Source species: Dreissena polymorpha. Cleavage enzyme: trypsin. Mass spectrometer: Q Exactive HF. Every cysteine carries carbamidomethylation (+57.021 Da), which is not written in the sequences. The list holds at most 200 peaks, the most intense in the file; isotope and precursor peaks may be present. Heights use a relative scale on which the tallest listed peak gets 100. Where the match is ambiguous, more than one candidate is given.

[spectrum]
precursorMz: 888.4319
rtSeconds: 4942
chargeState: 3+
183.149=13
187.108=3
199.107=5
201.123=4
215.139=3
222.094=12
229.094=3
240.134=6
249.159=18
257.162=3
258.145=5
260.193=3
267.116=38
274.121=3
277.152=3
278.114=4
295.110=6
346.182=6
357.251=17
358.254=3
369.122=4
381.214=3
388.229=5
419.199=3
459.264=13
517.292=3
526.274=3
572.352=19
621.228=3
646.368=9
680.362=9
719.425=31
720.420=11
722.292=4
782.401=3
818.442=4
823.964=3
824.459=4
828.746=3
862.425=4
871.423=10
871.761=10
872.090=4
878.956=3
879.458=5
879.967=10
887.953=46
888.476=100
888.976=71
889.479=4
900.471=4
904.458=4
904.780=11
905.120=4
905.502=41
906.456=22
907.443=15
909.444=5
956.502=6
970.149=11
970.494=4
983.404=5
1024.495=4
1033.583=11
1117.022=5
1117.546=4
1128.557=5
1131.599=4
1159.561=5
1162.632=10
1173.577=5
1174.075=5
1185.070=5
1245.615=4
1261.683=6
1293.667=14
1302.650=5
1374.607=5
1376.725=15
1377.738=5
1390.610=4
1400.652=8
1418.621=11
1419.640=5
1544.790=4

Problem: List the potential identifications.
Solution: MYNNNDLYMKDVEKWFLAAAAR
Confidence in the match: 99%

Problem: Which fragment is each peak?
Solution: {"267.116": "a2", "295.110": "b2", "388.229": "y4", "459.264": "y5", "517.292": "y9++", "572.352": "y6", "680.362": "y12-NH3++", "719.425": "y7", "818.442": "y14++", "905.502": "y8", "956.502": "y16++", "1033.583": "y9", "1162.632": "y10", "1185.070": "y20++", "1261.683": "y11", "1376.725": "y12", "1377.738": "y12 13C"}

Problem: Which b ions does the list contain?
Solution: b2.

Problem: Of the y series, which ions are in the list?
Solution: y4, y5, y6, y7, y8, y9, y10, y11, y12, y14, y16 and y20.

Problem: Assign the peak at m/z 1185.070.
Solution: The identity of the m/z 1185.070 peak is y20++: the last 20 residues (NNNDLYMKDVEKWFLAAAAR), charge 2+.

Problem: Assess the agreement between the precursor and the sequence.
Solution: The calculated value is m/z 888.4297, and the resulting error is +2.5 ppm.